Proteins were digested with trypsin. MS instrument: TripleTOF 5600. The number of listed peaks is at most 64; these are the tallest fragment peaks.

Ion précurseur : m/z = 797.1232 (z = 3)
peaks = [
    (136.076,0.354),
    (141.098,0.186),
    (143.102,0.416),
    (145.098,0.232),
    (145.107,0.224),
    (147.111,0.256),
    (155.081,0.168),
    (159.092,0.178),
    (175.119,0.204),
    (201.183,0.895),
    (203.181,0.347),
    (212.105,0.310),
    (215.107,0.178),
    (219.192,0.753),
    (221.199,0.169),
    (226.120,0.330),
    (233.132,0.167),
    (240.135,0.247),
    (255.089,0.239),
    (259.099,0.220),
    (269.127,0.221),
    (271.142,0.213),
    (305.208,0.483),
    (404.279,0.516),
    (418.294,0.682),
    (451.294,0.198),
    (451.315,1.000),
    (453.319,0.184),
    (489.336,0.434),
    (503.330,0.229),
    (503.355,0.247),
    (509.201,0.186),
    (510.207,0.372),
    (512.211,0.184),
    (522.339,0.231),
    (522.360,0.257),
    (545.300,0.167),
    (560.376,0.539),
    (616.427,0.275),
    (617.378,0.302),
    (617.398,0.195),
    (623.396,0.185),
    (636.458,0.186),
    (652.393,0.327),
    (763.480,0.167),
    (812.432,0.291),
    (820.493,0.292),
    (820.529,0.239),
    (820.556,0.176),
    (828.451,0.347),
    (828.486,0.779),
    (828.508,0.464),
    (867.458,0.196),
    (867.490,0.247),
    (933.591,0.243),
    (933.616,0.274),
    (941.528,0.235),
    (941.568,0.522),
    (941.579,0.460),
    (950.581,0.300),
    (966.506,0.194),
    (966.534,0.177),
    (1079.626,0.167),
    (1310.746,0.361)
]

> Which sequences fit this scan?
(+304.21)-LAAGPNIVGNVIVDETAK(+304.21), 0.99

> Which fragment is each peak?
| m/z | ion |
|---|---|
| 451.315 | y1 |
| 828.486 | b6 |
| 418.294 | b1 |
| 560.376 | b3 |
| 941.568 | b7 |
| 489.336 | b2 |
| 522.360 | y2 |
| 271.142 | int(VGN) |
| 867.458 | y5 |
| 617.398 | b4 |
| 623.396 | y3 |
| 966.534 | y6 |
| 1079.626 | y7 |

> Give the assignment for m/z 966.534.
The m/z 966.534 peak is y6, meaning the last 6 residues (VDETAK), charge 1+.

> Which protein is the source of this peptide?
mannose-1-phosphate guanylyltransferase (Ahy_A03g011404, A0A445DQQ8), residues 245 to 262 (other genes whose proteins hold it: 1).

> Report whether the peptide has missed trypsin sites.
No site was missed.